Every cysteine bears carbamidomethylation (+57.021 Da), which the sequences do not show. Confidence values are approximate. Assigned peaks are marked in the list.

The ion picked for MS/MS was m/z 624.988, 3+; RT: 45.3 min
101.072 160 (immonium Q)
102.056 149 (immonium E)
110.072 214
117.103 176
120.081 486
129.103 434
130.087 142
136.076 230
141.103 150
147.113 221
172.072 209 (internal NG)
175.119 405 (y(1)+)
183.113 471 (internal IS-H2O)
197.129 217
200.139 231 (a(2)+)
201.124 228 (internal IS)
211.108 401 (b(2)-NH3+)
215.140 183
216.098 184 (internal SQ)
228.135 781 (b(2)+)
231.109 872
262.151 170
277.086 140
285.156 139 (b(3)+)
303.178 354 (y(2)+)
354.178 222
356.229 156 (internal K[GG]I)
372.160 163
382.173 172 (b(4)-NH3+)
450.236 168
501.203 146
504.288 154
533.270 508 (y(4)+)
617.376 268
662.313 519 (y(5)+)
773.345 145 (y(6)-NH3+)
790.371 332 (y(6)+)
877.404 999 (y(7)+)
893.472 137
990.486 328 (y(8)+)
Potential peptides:
- LNGNLEK[GG]ISQETEQR, 0.99
Modifications: a diglycine remnant of ubiquitin on K7
Molecular formula: C76H129N25O30
Monoisotopic mass: 1871.9337 Da
Matched intensity: 58%
Bond coverage: 9 of 14
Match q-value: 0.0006
Measured neutral mass: 1871.942 Da

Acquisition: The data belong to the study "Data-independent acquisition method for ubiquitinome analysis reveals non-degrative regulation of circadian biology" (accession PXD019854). Source organism: Homo sapiens. Sample details: strain: U2OS; material: cells; treatment: MG132 (proteasome inhibitor); dose: 10 µM; time: 4 h; medium: DMEM with 10% fetal bovine serum; extract: diGly (K-ε-GG) antibody enrichment; fraction: pool P1. The enzyme used for digestion was trypsin. How were the spectra acquired? On Q Exactive, using HCD.